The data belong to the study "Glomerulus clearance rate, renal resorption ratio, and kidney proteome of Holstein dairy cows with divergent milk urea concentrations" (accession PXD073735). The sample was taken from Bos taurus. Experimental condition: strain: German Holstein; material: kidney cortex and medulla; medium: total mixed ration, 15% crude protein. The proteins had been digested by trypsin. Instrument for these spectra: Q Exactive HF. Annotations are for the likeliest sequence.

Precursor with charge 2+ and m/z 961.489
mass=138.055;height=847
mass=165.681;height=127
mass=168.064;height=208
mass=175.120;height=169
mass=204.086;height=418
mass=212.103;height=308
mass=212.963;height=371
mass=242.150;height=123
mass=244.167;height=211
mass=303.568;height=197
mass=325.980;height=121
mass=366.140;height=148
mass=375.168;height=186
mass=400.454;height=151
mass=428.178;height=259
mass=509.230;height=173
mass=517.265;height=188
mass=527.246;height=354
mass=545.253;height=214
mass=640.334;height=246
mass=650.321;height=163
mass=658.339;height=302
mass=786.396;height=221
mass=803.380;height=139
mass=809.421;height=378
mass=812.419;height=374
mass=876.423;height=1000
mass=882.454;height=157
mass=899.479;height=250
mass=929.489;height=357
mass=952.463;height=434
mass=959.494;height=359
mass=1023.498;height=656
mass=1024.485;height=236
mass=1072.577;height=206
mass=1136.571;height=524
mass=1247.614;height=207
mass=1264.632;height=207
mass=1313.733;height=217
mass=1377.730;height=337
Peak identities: y8 876.42; y9 1023.50; y10 1136.57; y8-CH4SO 812.42; y9-CH4SO 959.49; parent-CH4SO^2 929.49; b6-H2O 527.25; y12 1377.73; b7 658.34; b5-H2O 428.18; b9 899.48; b7-H2O 640.33; b8 786.40; b6 545.25; y11-NH3 1247.61; y11 1264.63; y10-CH4SO 1072.58; y6 650.32; y16^2 882.45; internal IQ 242.15
Call: ASGTEVIQLFPEKGNM(+15.99)GK (confidence 90%)
PTMs: oxidation on M16; Backbone bonds with an ion: 7 of 17; Source protein: Apoptosis-inducing factor 1, mitochondrial (AIFM1, A0AAA9SP56); Location: 325-342; Organism: Bos taurus; Neutral mass: 1920.963 Da; Residues whose order the peaks leave open: A1-S2, G3-V6, P11-E12, K13-K18